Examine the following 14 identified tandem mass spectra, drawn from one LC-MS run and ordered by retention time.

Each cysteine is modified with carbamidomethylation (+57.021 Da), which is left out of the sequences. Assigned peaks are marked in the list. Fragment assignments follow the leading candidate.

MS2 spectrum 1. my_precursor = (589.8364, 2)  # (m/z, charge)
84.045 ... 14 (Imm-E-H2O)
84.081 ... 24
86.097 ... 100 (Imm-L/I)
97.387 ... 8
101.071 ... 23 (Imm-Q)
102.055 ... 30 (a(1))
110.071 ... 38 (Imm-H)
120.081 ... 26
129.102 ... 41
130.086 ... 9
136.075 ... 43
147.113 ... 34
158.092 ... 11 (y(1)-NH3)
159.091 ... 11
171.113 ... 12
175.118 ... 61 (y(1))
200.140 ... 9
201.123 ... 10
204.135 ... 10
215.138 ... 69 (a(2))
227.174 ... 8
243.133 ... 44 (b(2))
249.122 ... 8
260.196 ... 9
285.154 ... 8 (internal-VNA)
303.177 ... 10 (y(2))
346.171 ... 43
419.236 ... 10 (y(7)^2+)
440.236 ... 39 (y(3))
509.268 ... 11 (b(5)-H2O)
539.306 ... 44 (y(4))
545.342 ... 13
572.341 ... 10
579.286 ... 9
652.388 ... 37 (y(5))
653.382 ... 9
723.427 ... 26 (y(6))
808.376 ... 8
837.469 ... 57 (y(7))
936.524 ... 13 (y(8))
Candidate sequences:
1. ELVNAIVHQR (almost certain)

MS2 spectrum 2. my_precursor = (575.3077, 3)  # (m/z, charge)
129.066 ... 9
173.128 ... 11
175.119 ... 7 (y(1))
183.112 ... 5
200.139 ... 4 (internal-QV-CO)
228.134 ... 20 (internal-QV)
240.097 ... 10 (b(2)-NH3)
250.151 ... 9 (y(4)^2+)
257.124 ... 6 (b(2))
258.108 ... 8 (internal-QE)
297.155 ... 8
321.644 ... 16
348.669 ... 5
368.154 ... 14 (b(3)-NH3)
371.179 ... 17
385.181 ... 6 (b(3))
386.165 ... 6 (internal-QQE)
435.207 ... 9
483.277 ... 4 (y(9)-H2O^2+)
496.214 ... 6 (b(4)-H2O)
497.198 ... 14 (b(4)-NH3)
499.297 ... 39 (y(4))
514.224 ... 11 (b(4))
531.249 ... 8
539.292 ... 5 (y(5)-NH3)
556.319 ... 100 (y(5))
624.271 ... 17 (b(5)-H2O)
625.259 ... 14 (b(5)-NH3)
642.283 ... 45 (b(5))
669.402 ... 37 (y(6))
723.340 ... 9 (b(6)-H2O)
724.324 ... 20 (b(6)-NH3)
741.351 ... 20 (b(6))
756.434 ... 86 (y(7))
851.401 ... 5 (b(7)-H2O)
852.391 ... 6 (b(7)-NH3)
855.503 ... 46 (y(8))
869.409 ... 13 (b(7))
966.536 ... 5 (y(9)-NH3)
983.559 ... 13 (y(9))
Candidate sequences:
1. QQQEQVQVSLGPQVR (almost certain)

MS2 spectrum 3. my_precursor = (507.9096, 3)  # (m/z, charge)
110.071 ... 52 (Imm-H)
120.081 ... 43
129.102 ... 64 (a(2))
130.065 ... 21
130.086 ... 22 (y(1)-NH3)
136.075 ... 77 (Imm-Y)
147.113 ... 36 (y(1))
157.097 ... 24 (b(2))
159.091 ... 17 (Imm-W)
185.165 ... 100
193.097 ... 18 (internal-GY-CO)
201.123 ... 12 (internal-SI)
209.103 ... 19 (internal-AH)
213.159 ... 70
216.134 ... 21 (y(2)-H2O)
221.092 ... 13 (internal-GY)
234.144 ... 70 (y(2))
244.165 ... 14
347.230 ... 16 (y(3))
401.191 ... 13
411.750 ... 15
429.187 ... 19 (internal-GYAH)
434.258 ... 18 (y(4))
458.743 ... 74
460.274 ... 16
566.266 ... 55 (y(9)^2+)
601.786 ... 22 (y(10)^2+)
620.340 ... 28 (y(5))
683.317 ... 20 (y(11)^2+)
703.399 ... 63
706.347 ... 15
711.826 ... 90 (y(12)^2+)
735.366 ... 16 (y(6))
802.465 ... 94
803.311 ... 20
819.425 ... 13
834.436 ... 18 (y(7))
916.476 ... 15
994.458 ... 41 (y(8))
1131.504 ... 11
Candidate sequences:
1. VGYAHCVDWSISK (almost certain)

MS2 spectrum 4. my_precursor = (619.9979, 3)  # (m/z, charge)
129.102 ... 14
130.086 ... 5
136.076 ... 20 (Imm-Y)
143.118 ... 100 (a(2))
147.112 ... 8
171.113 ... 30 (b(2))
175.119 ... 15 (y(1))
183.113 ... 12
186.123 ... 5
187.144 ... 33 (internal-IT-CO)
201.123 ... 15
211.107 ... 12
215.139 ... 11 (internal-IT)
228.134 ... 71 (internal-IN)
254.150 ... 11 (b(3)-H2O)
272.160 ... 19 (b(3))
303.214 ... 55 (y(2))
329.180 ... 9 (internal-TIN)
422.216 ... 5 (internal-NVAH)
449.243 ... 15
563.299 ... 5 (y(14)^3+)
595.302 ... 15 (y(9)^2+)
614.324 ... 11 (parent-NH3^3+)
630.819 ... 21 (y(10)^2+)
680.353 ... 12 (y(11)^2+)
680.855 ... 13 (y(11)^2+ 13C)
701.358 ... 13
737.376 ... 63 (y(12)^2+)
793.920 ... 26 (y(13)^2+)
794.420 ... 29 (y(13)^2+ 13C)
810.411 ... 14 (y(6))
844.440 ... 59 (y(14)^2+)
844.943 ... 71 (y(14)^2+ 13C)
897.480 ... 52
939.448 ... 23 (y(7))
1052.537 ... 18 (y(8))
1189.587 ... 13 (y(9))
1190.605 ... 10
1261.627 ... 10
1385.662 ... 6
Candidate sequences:
1. GITINVAHIEYQTDKR (almost certain)

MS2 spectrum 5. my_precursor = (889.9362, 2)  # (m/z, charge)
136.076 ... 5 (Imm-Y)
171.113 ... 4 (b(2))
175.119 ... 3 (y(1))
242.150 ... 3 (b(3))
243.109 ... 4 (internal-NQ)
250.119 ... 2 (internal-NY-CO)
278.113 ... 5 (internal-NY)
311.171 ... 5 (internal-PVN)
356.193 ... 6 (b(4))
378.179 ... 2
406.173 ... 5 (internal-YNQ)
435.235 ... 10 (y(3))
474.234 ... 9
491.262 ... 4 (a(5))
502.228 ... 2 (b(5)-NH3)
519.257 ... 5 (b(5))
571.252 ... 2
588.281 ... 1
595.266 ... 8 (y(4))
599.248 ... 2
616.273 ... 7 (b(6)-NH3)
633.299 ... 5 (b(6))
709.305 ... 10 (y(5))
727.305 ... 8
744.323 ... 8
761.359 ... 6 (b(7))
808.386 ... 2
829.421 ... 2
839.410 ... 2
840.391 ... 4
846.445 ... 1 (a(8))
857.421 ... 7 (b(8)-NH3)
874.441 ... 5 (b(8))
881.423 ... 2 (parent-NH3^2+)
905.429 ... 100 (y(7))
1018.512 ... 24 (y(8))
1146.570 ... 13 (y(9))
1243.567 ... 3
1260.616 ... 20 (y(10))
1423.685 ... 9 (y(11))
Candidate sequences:
1. LGANYNQLPVNCPYR (almost certain)

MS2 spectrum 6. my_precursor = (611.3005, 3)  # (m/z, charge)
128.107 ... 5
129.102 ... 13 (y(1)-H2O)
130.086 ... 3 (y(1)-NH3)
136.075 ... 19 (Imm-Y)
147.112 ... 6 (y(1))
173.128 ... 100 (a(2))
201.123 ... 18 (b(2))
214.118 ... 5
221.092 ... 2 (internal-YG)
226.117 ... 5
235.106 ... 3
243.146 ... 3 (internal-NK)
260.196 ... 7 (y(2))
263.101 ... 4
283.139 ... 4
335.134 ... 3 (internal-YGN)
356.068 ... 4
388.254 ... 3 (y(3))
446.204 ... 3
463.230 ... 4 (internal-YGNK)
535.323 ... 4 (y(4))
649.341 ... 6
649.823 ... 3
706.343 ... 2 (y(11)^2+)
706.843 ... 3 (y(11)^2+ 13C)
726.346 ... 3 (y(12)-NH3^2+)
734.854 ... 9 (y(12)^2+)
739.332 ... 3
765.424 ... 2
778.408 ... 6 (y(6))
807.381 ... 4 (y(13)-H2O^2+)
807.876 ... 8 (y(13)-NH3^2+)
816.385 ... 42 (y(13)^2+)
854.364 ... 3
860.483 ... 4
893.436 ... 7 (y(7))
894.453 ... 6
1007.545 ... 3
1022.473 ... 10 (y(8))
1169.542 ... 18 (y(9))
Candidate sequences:
1. SIYGNKFEDENFQLK (almost certain)

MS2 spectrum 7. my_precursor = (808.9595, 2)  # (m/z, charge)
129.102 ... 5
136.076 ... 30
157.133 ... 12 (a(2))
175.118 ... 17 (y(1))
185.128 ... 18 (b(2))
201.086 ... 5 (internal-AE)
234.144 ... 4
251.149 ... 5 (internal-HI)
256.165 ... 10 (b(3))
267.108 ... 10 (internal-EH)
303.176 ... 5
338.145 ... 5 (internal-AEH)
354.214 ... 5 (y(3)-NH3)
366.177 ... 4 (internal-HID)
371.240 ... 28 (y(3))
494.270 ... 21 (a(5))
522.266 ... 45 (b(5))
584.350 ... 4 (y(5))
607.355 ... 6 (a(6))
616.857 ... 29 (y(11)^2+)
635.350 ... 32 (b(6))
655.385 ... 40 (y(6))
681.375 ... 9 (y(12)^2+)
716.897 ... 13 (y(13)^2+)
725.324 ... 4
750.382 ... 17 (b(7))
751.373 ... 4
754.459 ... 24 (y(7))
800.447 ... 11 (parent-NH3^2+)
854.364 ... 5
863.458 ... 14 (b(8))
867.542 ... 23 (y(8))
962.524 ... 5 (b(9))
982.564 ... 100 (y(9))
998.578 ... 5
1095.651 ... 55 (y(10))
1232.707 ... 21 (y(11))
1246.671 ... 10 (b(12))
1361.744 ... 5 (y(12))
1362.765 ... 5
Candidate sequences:
1. ALAEHIDLVANVPVR (almost certain)

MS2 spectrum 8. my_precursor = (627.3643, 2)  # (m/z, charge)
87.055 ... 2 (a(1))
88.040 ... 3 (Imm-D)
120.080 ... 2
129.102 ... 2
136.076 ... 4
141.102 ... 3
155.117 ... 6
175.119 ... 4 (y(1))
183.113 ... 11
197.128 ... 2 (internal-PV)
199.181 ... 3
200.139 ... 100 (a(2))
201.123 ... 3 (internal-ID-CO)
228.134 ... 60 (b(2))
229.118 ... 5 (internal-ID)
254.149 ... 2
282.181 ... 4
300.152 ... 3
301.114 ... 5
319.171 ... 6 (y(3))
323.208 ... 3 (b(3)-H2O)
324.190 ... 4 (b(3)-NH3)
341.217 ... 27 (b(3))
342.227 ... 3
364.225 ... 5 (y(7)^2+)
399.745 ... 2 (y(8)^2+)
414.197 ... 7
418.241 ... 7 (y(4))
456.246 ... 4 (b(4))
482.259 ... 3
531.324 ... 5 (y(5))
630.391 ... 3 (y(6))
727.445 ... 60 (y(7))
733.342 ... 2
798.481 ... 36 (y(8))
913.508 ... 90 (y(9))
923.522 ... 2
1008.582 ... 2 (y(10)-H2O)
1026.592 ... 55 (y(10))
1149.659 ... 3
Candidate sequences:
1. NLIDAPVIVGSR (almost certain)

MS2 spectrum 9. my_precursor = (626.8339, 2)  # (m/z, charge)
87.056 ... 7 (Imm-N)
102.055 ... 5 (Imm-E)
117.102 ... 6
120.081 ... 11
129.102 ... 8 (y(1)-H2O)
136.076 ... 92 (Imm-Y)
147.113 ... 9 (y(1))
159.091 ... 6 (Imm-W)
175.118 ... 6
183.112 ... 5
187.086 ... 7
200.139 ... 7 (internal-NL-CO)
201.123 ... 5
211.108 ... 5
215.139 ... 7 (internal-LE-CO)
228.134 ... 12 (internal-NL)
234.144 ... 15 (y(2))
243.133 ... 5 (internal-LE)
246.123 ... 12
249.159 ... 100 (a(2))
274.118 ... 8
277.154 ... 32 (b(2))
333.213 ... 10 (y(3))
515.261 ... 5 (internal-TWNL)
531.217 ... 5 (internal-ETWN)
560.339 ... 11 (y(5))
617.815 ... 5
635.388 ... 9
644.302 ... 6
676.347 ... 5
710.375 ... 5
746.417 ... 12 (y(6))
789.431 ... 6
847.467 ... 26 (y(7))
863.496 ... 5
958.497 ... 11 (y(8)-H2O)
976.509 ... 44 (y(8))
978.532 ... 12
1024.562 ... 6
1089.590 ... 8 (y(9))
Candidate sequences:
1. YLETWNLVSK (almost certain)

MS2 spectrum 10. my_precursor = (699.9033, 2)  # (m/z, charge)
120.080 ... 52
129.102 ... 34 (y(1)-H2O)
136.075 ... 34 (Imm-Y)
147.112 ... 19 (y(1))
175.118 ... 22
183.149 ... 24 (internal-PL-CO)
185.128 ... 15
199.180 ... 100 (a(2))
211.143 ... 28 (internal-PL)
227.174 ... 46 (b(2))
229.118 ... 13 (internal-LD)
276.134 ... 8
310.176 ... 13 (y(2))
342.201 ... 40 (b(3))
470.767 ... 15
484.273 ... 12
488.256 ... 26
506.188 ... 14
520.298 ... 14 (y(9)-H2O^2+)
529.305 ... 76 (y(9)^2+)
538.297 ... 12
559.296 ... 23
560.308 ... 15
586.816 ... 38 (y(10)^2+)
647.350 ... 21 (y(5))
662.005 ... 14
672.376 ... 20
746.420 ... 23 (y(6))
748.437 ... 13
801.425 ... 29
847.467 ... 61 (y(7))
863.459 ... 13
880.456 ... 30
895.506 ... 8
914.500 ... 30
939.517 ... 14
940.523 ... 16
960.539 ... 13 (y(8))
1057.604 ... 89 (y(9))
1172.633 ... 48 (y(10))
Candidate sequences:
1. LLDPLTVSHLYK (almost certain)

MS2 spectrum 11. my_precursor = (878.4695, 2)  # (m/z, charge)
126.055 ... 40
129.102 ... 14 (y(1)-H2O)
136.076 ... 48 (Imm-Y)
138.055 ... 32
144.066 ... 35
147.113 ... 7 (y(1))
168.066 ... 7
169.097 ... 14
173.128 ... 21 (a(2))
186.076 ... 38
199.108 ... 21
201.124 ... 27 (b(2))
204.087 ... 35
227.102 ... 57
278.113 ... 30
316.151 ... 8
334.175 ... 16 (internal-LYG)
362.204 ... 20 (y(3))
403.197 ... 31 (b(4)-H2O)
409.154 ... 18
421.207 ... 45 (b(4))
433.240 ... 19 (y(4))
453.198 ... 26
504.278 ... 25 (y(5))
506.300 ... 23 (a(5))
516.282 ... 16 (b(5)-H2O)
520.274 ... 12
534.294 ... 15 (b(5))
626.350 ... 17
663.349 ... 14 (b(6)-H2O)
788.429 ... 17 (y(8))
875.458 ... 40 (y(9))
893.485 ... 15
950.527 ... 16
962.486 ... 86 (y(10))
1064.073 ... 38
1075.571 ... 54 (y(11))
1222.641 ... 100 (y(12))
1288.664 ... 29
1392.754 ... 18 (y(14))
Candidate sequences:
1. SLYGIFLSSANVAASQK (almost certain)

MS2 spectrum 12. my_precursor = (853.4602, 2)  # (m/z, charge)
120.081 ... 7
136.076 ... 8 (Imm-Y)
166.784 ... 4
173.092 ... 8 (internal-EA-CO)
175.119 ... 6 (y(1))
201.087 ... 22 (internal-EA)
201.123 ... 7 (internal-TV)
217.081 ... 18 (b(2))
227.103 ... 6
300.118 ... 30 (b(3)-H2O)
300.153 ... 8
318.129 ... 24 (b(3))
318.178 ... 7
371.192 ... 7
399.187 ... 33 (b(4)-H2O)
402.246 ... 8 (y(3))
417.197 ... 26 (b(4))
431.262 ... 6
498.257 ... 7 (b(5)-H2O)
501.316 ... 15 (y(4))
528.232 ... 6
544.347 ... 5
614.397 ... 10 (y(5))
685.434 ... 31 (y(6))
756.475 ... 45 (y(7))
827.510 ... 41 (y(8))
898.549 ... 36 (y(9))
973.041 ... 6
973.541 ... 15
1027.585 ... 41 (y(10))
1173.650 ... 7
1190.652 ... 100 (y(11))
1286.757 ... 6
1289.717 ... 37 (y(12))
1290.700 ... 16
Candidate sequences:
1. SETVVYEAAAALVNLR (almost certain)

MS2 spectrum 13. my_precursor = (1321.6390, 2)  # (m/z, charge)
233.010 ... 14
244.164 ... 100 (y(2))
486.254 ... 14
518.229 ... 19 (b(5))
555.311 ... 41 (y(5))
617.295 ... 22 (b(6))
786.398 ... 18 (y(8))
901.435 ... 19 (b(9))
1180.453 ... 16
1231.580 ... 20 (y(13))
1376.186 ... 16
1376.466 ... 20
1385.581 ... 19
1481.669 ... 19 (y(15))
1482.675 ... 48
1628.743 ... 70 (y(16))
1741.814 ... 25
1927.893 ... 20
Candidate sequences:
1. MVGTEVVNAIFSYATSADGSSPVDPK (highly likely)

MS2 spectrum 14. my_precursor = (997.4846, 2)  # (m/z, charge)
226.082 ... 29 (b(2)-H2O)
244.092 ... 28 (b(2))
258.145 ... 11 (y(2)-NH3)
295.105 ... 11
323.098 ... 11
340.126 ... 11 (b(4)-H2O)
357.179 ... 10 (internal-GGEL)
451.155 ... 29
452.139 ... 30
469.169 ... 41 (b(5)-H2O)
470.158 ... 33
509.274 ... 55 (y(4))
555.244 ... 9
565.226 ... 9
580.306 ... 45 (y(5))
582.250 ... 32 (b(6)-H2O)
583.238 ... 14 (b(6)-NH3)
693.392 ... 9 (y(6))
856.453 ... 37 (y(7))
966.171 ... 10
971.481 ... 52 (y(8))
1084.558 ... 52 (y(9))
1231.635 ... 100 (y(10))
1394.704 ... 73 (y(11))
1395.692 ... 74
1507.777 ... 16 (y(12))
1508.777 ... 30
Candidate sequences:
1. ENGGELYFLDYLASFQK (almost certain)

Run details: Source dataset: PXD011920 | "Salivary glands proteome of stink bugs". Sample details: material: salivary glands (mature females); extract: soluble protein, trypsin digest. enzyme=trypsin. The experiment used Q Exactive Plus as its mass spectrometer.